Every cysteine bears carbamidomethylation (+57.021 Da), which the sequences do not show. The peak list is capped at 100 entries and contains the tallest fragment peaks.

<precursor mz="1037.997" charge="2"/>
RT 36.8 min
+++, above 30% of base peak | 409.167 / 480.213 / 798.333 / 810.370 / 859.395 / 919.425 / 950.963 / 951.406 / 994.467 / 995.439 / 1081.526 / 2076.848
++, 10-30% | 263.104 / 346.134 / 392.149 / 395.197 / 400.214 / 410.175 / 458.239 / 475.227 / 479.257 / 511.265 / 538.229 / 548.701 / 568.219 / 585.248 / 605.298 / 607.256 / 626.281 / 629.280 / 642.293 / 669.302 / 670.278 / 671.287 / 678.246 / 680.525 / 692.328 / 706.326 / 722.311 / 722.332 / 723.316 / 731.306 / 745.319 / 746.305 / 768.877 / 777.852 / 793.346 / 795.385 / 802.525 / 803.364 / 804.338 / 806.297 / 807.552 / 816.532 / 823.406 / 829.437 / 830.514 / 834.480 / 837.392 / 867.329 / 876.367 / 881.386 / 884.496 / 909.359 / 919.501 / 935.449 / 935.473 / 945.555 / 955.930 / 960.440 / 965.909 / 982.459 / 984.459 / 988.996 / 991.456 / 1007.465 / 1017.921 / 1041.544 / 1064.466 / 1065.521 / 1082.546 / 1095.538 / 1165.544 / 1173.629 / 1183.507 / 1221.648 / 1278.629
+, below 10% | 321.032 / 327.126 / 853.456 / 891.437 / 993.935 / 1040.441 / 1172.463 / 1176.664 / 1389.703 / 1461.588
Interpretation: ATVQGPDGQQVPVQMGSYGVG - fairly confident, 85%
Formula: C88H139N25O31S
Theoretical neutral mass: 2073.9790 Da
Share of listed intensity explained: 12%
Bonds covered: 6 of 20
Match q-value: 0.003
Protein: Proline--tRNA ligase (proS, B8GWT1)
Measured neutral mass: 2073.979 Da
Peptide ends: one end was not made by the enzyme
What each peak is: y4 = 395.197, b4 = 400.214, y7 = 670.278, y8 = 798.333, b10 = 982.459, y10 = 994.467, b11 = 1081.526

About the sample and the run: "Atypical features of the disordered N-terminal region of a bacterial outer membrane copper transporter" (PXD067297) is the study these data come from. The sample originates from Caulobacter vibrioides NA1000. Recorded for this sample: strain: NA1000; medium: PYE. The protease here was trypsin. These spectra were measured on timsTOF Pro.